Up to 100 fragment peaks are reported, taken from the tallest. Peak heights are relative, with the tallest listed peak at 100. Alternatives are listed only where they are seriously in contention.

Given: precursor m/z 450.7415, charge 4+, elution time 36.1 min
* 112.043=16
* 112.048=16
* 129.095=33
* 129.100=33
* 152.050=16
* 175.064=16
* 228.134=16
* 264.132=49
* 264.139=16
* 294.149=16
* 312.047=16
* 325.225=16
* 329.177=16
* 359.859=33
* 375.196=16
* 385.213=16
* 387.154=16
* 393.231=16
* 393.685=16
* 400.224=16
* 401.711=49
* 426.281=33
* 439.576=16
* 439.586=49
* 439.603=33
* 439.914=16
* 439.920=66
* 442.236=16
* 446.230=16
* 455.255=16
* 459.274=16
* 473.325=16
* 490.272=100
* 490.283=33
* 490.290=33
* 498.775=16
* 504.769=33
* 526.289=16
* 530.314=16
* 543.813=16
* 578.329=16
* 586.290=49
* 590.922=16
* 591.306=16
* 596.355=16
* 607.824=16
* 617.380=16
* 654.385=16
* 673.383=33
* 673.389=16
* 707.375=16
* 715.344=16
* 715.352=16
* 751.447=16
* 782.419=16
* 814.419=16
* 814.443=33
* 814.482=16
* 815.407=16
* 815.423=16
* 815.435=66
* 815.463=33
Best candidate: AKEAGEEAAKPVEPVM[+15.9949]K
Reliability: 99%
Also possible: none in contention
PTMs: oxidation on M16
Precursor mass error: +13.0 ppm
Intensity explained: 26%
Bond coverage: 8 of 16
Protein: Heat shock protein 90C (HSP90C, Q66T67)
Order not fixed by the main ion series: A1-E3, G5-E6, E7-A8, A9-K10, P11-V12, P14-V15, M16-K17
Explained peaks: [(294.149, "y2 +M[+15.9949]K"), (490.272, "y4 +PV"), (815.435, "y7 +PVE"), (607.824, "y11²⁺"), (329.177, "b3 +AKE"), (400.224, "b4 +A"), (586.290, "b6 +GE"), (393.685, "b8²⁺ +EA"), (591.306, "b12²⁺"), (654.385, "y6-CH4SO"), (498.775, "y9-H2O²⁺"), (446.230, "prec-H2O⁴⁺"), (325.225, "KPV internal"), (387.154, "EAGE internal")]

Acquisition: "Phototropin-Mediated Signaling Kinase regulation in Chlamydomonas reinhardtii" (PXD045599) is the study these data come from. This one is from Chlamydomonas reinhardtii. The enzyme used for digestion was trypsin. The mass spectrometer was TripleTOF 5600.